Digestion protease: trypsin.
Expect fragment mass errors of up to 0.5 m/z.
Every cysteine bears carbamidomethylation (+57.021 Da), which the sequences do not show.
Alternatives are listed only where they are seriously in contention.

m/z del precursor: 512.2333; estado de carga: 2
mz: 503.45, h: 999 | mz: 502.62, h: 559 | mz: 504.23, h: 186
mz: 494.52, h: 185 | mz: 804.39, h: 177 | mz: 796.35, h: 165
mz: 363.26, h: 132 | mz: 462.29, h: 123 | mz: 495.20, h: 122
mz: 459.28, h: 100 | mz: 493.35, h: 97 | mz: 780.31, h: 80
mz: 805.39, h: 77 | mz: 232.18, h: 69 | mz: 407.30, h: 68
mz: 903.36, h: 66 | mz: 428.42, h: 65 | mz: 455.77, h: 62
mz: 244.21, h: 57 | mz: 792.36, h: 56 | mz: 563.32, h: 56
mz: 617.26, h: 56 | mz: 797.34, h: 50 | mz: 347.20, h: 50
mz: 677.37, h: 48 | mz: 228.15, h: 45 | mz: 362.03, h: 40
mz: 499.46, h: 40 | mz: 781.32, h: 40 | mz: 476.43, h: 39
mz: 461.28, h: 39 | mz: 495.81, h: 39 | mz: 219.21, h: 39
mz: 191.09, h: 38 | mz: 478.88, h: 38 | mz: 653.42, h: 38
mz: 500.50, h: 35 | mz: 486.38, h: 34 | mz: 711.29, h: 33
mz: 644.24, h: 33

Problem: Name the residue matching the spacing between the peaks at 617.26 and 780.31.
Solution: Between the peaks lies a gap of 163.05, matching tyrosine (Y), for which the residue mass is 163.06.

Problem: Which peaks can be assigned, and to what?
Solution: 503.45 -> parent-18^2; 796.35 -> y6; 780.31 -> b6; 407.30 -> y3; 455.77 -> y7^2; 244.21 -> y2; 617.26 -> b5; 797.34 -> y6 13C; 228.15 -> b2; 781.32 -> b6 13C

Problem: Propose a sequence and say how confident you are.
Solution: LNNCDYPK
Probability: 0.98

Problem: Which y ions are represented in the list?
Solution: y2, y3, y6 and y7.

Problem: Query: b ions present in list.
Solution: b2, b5 and b6.